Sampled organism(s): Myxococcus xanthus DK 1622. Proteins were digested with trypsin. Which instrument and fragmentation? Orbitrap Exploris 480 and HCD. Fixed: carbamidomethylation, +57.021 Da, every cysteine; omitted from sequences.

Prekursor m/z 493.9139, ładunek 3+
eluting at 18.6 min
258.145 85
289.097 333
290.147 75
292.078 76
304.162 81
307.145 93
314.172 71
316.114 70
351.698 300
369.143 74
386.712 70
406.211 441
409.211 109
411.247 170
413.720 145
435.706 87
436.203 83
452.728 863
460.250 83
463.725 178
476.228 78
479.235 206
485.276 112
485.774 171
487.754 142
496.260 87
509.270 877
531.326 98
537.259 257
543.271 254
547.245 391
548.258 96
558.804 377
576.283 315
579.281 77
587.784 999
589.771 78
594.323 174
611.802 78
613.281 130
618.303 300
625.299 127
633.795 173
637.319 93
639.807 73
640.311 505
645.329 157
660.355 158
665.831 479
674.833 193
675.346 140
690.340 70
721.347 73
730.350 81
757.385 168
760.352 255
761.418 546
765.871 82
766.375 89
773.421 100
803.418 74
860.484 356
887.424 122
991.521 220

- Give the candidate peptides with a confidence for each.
  1) SIGACMVTEVKER	confident

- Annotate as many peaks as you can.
  y2 at 304.16, y4 at 531.33, y6 at 761.42, y7 at 860.48, y8 at 991.52, y9²⁺ at 576.28, y10²⁺ at 611.80, y11²⁺ at 640.31, b3 at 258.15, y8-NH3²⁺ at 487.75, int(GAC) at 289.10

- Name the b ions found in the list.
  b3.

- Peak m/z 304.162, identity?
  What appears at m/z 304.162 is y2, namely the last 2 residues (ER), charge 1+.